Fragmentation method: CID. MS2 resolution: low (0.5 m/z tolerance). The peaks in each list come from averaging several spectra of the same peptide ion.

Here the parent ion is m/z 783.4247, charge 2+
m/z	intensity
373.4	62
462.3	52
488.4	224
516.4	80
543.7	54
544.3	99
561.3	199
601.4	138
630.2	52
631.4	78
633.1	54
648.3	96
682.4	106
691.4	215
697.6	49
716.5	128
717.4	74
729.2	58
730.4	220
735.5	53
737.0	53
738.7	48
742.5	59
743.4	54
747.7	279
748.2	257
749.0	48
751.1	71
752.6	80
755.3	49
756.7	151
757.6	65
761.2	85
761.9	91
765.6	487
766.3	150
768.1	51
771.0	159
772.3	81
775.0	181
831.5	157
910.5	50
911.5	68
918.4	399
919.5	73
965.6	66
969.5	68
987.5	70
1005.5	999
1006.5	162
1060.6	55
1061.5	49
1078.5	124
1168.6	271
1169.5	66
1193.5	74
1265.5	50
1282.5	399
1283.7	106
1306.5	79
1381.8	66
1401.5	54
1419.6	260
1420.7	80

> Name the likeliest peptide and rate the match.
ALVNYSSTEIDLIK (confidence 0.99)

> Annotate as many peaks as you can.
m/z 488.4: y4
m/z 601.4: y5
m/z 730.4: y6
m/z 831.5: y7
m/z 918.4: y8
m/z 1005.5: y9
m/z 1168.6: y10
m/z 1282.5: y11
m/z 1381.8: y12
m/z 691.4: y12++
m/z 748.2: y13++
m/z 561.3: b5
m/z 648.3: b6
m/z 1078.5: b10
m/z 1193.5: b11
m/z 1306.5: b12
m/z 1419.6: b13
m/z 987.5: y9-H2O
m/z 1265.5: y11-NH3
m/z 682.4: y12-H2O++
m/z 544.3: b5-NH3
m/z 630.2: b6-H2O
m/z 631.4: b6-NH3
m/z 1060.6: b10-H2O
m/z 919.5: y8 iso1
m/z 1006.5: y9 iso1
m/z 1169.5: y10 iso1
m/z 1283.7: y11 iso1
m/z 1420.7: b13 iso1